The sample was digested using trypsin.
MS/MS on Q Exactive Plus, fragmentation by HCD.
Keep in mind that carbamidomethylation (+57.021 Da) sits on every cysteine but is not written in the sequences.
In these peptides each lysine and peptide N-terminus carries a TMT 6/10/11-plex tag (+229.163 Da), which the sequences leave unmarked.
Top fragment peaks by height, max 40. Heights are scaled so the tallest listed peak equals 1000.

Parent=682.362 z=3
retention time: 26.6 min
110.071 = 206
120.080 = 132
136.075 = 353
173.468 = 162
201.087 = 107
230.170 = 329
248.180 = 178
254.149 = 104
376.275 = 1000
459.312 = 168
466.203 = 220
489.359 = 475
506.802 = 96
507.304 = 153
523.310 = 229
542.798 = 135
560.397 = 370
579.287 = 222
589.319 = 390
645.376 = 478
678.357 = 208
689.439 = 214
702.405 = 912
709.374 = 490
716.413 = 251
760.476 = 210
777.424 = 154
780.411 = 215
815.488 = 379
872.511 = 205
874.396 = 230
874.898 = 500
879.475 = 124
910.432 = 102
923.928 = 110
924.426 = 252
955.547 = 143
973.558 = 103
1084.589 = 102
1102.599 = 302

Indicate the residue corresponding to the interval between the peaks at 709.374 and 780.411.
The interval measures 71.037 and matches alanine (A), residue mass 71.037.

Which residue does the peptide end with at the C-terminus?
Lysine [K].

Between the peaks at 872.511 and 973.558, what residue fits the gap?
The step is 101.047; threonine (T) has residue mass 101.048 and matches it.

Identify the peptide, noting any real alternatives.
- EMVILGTEYAGEM(+15.99)K | 99%

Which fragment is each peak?
136.075 immonium Y, 230.170 cleaved tag, 376.275 y1, 459.312 y2-CH4SO, 523.310 y2, 589.319 b3, 645.376 y4-CH4SO, 702.405 b4, 709.374 y4, 716.413 y5-CH4SO, 780.411 y5, 815.488 b5, 872.511 b6, 879.475 y6-CH4SO, 955.547 b7-H2O, 973.558 b7, 1084.589 b8-H2O, 1102.599 b8

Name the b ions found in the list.
b3, b4, b5, b6, b7 and b8.

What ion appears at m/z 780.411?
m/z 780.411, ion y5, the last 5 residues (AGEMK), charge 1+.